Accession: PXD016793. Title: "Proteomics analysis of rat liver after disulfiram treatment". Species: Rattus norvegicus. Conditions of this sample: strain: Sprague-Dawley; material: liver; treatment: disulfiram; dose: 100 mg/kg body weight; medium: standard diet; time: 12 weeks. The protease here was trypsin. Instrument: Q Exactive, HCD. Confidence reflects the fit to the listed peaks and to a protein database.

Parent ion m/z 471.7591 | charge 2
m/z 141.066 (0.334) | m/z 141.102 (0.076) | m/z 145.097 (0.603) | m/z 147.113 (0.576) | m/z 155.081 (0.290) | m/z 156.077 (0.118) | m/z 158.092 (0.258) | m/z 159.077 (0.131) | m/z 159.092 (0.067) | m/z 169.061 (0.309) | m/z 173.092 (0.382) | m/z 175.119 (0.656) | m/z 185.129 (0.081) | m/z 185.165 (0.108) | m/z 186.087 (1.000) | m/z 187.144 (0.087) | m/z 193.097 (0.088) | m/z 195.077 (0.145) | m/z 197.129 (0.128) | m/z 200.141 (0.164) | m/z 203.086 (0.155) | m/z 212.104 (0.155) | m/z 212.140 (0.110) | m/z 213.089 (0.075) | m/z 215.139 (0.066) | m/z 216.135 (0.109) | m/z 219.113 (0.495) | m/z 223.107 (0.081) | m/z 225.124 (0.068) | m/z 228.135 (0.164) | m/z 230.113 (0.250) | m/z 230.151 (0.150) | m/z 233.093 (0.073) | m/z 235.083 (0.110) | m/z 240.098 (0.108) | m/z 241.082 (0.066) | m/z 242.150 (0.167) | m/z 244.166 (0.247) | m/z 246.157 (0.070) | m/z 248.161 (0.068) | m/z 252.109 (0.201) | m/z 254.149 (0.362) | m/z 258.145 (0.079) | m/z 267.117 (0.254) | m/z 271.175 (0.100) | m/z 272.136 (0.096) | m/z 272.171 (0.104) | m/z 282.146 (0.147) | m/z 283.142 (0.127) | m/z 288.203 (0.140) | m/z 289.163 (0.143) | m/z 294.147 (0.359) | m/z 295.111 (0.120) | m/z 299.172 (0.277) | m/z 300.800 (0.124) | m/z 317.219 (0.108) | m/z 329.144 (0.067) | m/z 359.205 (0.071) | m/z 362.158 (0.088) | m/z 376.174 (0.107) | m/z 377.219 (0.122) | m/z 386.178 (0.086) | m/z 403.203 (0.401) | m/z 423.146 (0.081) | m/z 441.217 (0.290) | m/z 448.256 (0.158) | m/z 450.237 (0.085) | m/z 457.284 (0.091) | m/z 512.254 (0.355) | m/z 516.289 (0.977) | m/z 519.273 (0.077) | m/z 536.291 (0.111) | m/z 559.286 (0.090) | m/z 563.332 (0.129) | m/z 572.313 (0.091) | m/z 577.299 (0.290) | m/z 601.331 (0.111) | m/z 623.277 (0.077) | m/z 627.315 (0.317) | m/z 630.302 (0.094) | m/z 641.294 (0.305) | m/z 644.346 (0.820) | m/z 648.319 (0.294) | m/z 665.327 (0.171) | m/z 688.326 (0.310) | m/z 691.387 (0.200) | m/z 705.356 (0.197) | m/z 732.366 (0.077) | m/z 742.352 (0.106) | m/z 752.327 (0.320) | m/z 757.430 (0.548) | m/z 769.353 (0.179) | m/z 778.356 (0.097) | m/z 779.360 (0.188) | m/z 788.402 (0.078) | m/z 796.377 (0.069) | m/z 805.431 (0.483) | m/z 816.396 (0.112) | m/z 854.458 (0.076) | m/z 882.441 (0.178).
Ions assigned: 186.087 (b2), 516.289 (y4), 644.346 (y5), 175.119 (y1), 757.430 (y6), 403.203 (y3), 627.315 (y5-NH3), 169.061 (b2-NH3), 299.172 (b3), 158.092 (a2), 282.146 (b3-NH3), 289.163 (y2), 271.175 (a3), 272.136 (y2-NH3), 386.178 (y3-NH3), 854.458 (y7-NH3)
Leading candidate: ANLQLNNR 0.99
Mods: none
Calculated monoisotopic mass: 941.5043 Da
Matched intensity: 31%
Cleavages seen: 6 of 7
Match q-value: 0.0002
Protein: Cingulin-like 1 (Cgnl1, A0ABK0LKA5)
Location: 1163-1170
Order not shown by the fragments: A1-N2
Apparently also in the isolation window: ATQEAFM(+15.99)K [z=2] - 147.113 (y1), 173.092 (b2), 294.147 (y2), 441.217 (y3), 512.254 (y4), 641.294 (y5), 769.353 (y6)